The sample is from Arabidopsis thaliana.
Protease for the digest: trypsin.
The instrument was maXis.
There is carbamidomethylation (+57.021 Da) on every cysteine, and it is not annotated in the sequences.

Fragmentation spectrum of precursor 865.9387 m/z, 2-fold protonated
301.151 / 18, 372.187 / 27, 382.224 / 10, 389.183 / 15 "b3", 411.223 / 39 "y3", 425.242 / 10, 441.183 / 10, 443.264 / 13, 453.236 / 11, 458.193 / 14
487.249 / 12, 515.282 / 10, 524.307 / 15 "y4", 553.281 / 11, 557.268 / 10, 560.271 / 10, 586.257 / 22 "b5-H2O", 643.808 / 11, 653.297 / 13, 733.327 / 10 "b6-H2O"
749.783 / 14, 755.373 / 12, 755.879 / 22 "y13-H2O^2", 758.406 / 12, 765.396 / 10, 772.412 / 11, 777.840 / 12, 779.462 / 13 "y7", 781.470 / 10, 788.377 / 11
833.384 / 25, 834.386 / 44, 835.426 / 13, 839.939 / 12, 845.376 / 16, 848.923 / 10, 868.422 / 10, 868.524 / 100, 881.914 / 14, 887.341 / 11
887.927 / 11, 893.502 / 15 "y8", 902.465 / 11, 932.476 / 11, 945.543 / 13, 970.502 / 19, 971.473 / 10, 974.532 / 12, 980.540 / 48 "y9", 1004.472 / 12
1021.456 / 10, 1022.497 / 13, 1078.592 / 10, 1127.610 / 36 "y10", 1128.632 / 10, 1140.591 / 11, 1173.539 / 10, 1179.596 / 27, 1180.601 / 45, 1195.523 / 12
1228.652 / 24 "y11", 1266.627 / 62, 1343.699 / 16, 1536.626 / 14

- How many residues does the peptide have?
  15 residues.

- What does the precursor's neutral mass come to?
  First m/z − 1.00728, then × 2: 1729.863 Da.

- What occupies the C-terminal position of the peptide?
  K, that is, lysine.

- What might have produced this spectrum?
  TTWNTFSNLAAIYTK (99%)